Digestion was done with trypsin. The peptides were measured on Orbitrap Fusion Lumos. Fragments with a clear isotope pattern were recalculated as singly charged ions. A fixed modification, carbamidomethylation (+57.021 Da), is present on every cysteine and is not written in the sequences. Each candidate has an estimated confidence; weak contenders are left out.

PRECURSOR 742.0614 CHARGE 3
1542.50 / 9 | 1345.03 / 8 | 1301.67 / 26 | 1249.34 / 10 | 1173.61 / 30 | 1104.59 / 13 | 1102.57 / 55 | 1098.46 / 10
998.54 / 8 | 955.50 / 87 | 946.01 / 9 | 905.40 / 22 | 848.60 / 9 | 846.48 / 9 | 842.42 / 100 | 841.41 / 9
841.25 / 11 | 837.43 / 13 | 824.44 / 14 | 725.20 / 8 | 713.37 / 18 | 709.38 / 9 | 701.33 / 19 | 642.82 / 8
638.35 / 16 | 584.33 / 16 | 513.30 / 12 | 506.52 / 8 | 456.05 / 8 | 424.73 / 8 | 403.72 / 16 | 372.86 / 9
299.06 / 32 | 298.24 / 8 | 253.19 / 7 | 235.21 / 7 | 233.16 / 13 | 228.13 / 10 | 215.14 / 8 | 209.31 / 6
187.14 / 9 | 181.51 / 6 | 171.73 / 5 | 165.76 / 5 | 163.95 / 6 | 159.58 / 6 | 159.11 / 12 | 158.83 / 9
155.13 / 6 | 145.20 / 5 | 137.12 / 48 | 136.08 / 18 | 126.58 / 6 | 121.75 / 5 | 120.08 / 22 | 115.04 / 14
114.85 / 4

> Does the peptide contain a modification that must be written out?
Yes, the peptide bears a heavy SILAC label on K3 and a heavy SILAC label on K20.

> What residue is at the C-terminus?
That is lysine (K).

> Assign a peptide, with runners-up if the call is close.
1) TLK[Label:13C(6)15N(2)]PGTMSVQAFLEEANLMK[Label:13C(6)15N(2)] (prob. 0.99)

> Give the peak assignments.
y1 = 155.13 | y4 = 513.30 | y5 = 584.33 | y6 = 713.37 | y7 = 842.42 | y8 = 955.50 | y9 = 1102.57 | y10 = 1173.61 | y11 = 1301.67 | b2 = 215.14 | b8 = 824.44 | y1-18 = 137.12 | y11-17^2+ = 642.82 | b8-18^2+ = 403.72 | b11-18 = 1104.59 | a2 = 187.14 | int. VQ = 228.13 | Imm-F = 120.08

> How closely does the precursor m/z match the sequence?
The computed m/z is 742.0611; the error is therefore +0.4 ppm.

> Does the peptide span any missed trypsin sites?
Count: 0.